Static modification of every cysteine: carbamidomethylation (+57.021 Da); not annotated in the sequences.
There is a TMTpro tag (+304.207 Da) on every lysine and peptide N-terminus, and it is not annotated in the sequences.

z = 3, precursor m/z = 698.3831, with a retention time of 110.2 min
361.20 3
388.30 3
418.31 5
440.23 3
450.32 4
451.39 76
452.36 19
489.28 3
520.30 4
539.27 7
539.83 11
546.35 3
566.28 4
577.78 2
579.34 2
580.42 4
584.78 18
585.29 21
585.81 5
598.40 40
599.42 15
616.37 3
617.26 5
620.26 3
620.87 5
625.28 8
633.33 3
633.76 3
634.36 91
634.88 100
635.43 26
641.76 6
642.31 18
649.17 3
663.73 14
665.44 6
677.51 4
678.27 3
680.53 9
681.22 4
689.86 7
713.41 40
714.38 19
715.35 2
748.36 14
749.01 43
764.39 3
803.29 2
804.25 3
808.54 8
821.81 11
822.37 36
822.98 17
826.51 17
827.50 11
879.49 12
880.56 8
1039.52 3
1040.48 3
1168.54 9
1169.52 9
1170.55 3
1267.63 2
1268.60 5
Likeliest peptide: LAGFWCEVLDFK (high, 99%)
Mods: only the fixed ones | Intensity explained: 56% | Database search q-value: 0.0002 | Species: Streptomyces formicae | Precursor neutral mass: 2092.127 Da | Order not fixed by the main ion series: F4-W5
Fragment assignments: 418.31 [b1]; 451.39 [y1]; 452.36 [y1 iso1]; 489.28 [b2]; 520.30 [b6 2+]; 546.35 [b3]; 580.42 [y2-H2O]; 585.29 [b7 2+]; 598.40 [y2]; 599.42 [y2 iso1]; 625.28 [b8-H2O 2+]; 634.36 [b8 2+]; 665.44 [a4]; 713.41 [y3]; 714.38 [y3 iso1]; 748.36 [b10 2+]; 808.54 [y4-H2O]; 822.37 [b11 2+]; 826.51 [y4]; 827.50 [y4 iso1]; 879.49 [b5]; 880.56 [b5 iso1]; 1039.52 [b6]; 1168.54 [b7]; 1267.63 [b8]

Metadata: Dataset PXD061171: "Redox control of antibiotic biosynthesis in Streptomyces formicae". Organism: Streptomyces formicae. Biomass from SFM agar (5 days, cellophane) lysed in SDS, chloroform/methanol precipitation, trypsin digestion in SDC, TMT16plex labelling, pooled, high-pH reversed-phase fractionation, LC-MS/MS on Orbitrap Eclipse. Protease used: trypsin. Acquisition details: instrument Orbitrap Eclipse, fragmentation CID. Fragment tolerance: 0.5 m/z.